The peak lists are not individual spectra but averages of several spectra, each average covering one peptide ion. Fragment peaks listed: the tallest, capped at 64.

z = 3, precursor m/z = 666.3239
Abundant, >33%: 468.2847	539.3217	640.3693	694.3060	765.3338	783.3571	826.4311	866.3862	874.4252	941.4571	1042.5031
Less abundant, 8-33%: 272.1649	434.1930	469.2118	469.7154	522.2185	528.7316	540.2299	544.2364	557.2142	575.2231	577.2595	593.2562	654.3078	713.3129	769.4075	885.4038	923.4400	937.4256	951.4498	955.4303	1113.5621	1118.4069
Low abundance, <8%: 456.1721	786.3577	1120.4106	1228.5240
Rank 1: [Acetyl]-AHSTTATATATDGETAPVPR
Assignment confidence: 99%
Mods: acetylation on the N-terminus
Elemental formula: C82H133N25O33
Calculated monoisotopic mass: 1995.9498 Da
Intensity explained: 78%
Cleavages seen: 10 of 19
Residues the ladder does not order: A1-T5, A6-A8, T9-A10, P17-V18, P19-R20
Annotation:
y2: 272.1649
y4: 468.2847
b10-H2O^2: 469.2118
b10-H2O^2 isotope: 469.7154
b5-H2O: 522.2185
y5: 539.3217
b5: 540.2299
b12-H2O^2: 577.2595
b6-H2O: 593.2562
y6: 640.3693
b7-H2O: 694.3060
b16^2: 765.3338
y7: 769.4075
b8: 783.3571
y8: 826.4311
b9-H2O: 866.3862
y9-H2O: 923.4400
b10-H2O: 937.4256
y9: 941.4571
b10: 955.4303
y10: 1042.5031
b13: 1228.5240

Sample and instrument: organism=Zea mays. Spectra were acquired by CID fragmentation.